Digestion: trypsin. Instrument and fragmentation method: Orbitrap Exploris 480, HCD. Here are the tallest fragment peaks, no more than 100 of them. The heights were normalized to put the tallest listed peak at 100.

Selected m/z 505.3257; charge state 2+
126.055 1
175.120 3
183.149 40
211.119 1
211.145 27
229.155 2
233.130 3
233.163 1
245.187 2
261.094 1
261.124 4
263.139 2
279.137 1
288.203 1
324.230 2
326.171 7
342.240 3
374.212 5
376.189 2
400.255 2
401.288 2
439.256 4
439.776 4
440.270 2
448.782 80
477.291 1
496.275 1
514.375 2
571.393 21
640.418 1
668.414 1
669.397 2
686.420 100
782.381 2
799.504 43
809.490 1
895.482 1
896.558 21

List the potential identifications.
PILDGLLIR
Confidence: probable
Could also be: IPLDGLLIR (unlikely)
The peaks leave doubt about the order of one residue pair.

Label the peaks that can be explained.
175.120 is y1, 183.149 is a2, 211.145 is b2, 288.203 is y2, 324.230 is b3, 400.255 is y7^2+, 401.288 is y3, 439.256 is b4, 496.275 is b5, 514.375 is y4, 571.393 is y5, 668.414 is y6-H2O, 669.397 is y6-NH3, 686.420 is y6, 799.504 is y7

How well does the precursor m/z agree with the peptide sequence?
The calculated value is m/z 505.3239, and the resulting error is +3.6 ppm.

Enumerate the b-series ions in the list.
b2, b3, b4 and b5.

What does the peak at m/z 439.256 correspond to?
Ion: b4. m/z: 439.256. Corresponds to the first 4 residues (PILD), charge 1+.